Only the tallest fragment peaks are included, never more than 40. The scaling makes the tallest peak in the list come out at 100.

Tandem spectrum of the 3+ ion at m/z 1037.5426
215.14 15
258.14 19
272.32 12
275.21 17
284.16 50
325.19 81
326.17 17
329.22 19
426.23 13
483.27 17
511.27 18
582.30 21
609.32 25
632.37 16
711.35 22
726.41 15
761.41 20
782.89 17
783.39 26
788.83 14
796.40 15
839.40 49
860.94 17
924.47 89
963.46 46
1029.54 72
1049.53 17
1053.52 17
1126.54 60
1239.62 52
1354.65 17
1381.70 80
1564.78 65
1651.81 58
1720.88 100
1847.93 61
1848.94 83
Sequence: LTPNLWAEQPLPVSPLDIYSDEASAQKK
Conf.: 90%
Calculated monoisotopic mass: 3109.5972 Da | Error: +2.8 ppm | Intensity explained: 71% | Backbone bonds with an ion: 13 of 27 | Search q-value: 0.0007 | Protein: Small ribosomal subunit protein uS5 (RPS2, P25443) | Location: 225-252 | Precursor neutral mass: 3109.606 Da | Specificity: one end was not made by the enzyme | Order not shown by the fragments: L1-T2, P3-N4, L5-Q9, P10-L11, P12-V13, P15-L16, S20-D21, A23-Q26
Annotation: 215.14 is b2 | 275.21 is y2 | 284.16 is PVS internal | 325.19 is PNL internal | 426.23 is b4 | 511.27 is PNLW internal | 582.30 is PNLWA internal | 609.32 is PVSPLD internal | 632.37 is y6 | 711.35 is PNLWAE internal | 761.41 is y7 | 782.89 is y14 2+ | 783.39 is y14 2+ M+1 | 924.47 is y17 2+ | 963.46 is y9 | 1029.54 is y19 2+ | 1053.52 is b9 | 1126.54 is y10 | 1239.62 is y11 | 1354.65 is y12 | 1564.78 is y14 | 1651.81 is y15 | 1847.93 is y17 | 1848.94 is y17 M+1

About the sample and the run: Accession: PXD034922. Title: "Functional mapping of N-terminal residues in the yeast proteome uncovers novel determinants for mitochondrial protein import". Source organism: Saccharomyces cerevisiae. Recorded for this sample: strain: BY4741; material: cells; genotype: MAK3-protein A tagged; treatment: bait Mak3p (NatC); extract: IgG affinity purification of translating ribosomes (sel-TRAP). The peptides come from proteins digested with trypsin. Peptides were fragmented with HCD and the spectra were recorded on Q Exactive.